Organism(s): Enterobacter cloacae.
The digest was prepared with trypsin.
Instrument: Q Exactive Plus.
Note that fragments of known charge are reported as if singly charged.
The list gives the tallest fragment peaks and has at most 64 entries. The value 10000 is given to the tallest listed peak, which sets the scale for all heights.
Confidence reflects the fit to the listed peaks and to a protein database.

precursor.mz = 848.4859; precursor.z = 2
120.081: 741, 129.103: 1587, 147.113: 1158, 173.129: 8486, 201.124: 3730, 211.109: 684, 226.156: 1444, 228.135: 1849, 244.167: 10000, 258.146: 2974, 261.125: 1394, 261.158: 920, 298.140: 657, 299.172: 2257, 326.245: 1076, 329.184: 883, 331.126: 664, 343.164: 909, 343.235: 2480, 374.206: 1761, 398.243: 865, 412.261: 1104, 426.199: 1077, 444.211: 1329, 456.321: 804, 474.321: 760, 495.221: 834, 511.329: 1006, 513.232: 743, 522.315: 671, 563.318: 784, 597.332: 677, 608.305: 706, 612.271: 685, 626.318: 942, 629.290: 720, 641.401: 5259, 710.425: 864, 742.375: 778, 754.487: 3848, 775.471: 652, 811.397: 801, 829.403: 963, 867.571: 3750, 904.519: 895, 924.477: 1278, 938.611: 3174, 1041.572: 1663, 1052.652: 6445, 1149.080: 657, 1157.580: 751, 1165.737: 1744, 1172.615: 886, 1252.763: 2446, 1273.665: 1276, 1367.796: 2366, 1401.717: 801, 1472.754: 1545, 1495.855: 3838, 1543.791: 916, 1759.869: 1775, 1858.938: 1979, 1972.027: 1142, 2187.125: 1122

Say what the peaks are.
147.113 = y1 +K | 244.167 = y2 +P | 343.235 = y3 +V | 456.321 = y4 +I | 641.401 = y6 +GQ | 754.487 = y7 +I | 867.571 = y8 +L | 938.611 = y9 +A | 1052.652 = y10 +N | 1165.737 = y11 +L | 1252.763 = y12 +S | 1367.796 = y13 +D | 1495.855 = y15 +GA | 201.124 = b2 +TV | 258.146 = b3 +G | 329.184 = b4 +A | 444.211 = b5 +D | 829.403 = b9 | 129.103 = y1-H2O | 226.156 = y2-H2O | 426.199 = b5-H2O | 513.232 = b6-H2O | 626.318 = b7-H2O | 811.397 = b9-H2O | 924.477 = b10-H2O | 173.129 = a2 | 228.135 = int. LN | 299.172 = int. LNA | 331.126 = int. GADS | 343.164 = int. VGAD | 398.243 = int. GQIV | 412.261 = int. LNAL

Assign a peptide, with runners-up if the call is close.
TVGADSLNALIGQIVPK - 99%

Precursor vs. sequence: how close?
Calculated m/z 848.4856 implies an error of +0.3 ppm.

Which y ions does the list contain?
y1, y2, y3, y4, y6, y7, y8, y9, y10, y11, y12, y13 and y15.

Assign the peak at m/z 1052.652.
That's y10 at m/z 1052.652, in other words the last 10 residues (NALIGQIVPK), charge 1+.

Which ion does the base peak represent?
The ion y2 gives the peak at m/z 244.167; it corresponds to the last 2 residues (PK), charge 1+.